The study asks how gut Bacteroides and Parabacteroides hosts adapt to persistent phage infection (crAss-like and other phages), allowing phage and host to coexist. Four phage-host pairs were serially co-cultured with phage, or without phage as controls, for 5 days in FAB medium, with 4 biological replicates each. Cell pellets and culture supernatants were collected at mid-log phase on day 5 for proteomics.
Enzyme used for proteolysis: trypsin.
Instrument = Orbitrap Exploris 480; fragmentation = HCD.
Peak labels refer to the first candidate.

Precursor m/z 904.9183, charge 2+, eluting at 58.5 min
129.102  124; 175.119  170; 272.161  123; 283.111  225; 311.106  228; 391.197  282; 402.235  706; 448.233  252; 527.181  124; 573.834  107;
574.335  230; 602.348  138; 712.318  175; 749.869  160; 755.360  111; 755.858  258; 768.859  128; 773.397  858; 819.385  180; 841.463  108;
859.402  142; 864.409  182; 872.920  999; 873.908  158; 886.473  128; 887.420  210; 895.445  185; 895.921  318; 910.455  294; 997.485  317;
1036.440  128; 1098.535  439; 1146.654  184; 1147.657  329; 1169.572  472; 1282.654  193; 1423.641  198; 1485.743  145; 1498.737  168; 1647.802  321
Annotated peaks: y1+ +R = 175.119 | y3+ +LC[+57.0215] = 448.233 | y6+ +PID = 773.397 | y7+ +H = 910.455 | y8+ +S = 997.485 | y9+ +T = 1098.535 | y10+ +A = 1169.572 | y11+ +L = 1282.654 | y13+ +SE = 1498.737 | y13++ = 749.869 | b2+ +M[+15.9949]Y = 311.106 | b4+ +SE = 527.181 | b9+ = 1036.440 | a2+ = 283.111 | parent-CH4SO++ = 872.920 | parent-H2O++ = 895.921
Peptide candidates:
1) M[+15.9949]YSELATSHPIDLC[+57.0215]R [0.99]
Calculated mass: 1807.8233 Da
Mass error: -0.7 ppm
Matched intensity: 52%
Backbone bonds with an ion: 9 of 14
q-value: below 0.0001
Neutral mass: 1807.822 Da
Order taken from the database: M1-Y2, S3-E4, P10-D12, L13-C14